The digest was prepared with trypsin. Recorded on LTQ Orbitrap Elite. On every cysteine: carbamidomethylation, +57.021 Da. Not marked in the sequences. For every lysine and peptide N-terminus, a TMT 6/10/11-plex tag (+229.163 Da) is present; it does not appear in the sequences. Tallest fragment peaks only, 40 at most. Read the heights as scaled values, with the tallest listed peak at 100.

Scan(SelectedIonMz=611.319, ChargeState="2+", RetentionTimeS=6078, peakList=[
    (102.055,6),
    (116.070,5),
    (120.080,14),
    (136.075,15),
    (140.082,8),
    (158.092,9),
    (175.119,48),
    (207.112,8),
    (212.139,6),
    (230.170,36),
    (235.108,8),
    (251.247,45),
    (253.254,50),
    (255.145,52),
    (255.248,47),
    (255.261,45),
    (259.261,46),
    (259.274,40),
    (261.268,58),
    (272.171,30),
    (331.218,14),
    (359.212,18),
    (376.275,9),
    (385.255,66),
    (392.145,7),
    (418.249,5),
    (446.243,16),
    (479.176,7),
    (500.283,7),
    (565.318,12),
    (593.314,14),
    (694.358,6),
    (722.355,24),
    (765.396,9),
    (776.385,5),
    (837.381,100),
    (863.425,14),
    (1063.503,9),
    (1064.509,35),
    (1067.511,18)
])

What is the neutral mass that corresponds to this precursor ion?
With 1.00728 as the proton mass, (m/z − 1.00728) × 2 = 1220.623 Da.

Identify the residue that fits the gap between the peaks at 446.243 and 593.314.
It works out to 147.071, which fits phenylalanine (F) (residue mass 147.068).

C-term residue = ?
The residue is arginine (R).

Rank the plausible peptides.
ESFEDLPR
Reliability: 0.99

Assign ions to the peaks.
175.12  y1
272.17  y2
385.26  y3
500.28  y4
776.39  y6
863.43  y7
359.21  b1
446.24  b2
593.31  b3
722.36  b4
837.38  b5
158.09  y1-NH3
255.15  y2-NH3
331.22  a1
418.25  a2
565.32  a3
694.36  a4
207.11  int(SF-CO)
235.11  int(SF)
392.15  int(FED)
479.18  int(SFED)
102.06  E immonium
120.08  F immonium
230.17  cleaved tag